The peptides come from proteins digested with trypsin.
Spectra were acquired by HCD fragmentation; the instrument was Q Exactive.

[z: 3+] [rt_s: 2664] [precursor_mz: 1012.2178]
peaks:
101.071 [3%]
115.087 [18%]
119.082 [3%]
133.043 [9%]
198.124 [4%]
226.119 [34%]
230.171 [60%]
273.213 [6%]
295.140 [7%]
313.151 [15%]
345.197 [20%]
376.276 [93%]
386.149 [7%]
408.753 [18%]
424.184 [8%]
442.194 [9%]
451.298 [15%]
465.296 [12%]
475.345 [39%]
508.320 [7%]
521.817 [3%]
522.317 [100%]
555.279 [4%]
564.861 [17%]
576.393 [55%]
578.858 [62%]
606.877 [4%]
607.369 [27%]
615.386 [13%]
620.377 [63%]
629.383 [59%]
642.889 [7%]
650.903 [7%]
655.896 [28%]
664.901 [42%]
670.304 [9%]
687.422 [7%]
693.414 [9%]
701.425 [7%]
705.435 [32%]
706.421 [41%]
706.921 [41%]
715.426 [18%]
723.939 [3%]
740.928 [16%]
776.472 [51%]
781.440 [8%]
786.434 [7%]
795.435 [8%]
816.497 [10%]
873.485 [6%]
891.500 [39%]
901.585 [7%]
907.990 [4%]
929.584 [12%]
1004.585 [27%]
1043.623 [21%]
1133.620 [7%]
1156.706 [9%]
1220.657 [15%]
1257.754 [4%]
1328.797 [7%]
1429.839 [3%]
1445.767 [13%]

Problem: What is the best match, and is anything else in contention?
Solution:
* (+229.16)-DK(+229.16)GGINLTATC(+57.02)PQSELDAETVK(+229.16), probability 99%

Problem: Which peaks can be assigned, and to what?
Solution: 101.071: Q immonium | 133.043: C(cam) immonium | 198.124: PQ-CO internal | 226.119: PQ internal | 230.171: intact tag | 295.140: PQS-H2O internal | 313.151: PQS internal | 345.197: b1+ | 376.276: y1+ | 386.149: C(+57.02)PQ internal | 408.753: b4++ | 442.194: PQSE internal | 465.296: b5++ | 475.345: y2+ | 522.317: b6++ | 555.279: PQSEL internal | 576.393: y3+ | 578.858: b7++ | 620.377: b8-H2O++ | 629.383: b8++ | 655.896: b9-H2O++ | 664.901: b9++ | 670.304: PQSELD internal | 687.422: y4-H2O+ | 705.435: y4+ | 706.421: b10-H2O++ | 706.921: b10-H2O++ isotope | 715.426: b10++ | 776.472: y5+ | 786.434: b11-H2O++ | 795.435: b11++ | 816.497: b4+ | 873.485: y6-H2O+ | 891.500: y6+ | 901.585: a5+ | 907.990: b13++ | 929.584: b5+ | 1004.585: y7+ | 1043.623: b6+ | 1133.620: y8+ | 1156.706: b7+ | 1220.657: y9+ | 1257.754: b8+ | 1328.797: b9+ | 1429.839: b10+ | 1445.767: y11+

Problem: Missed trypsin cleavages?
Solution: It contains 1, located after K2.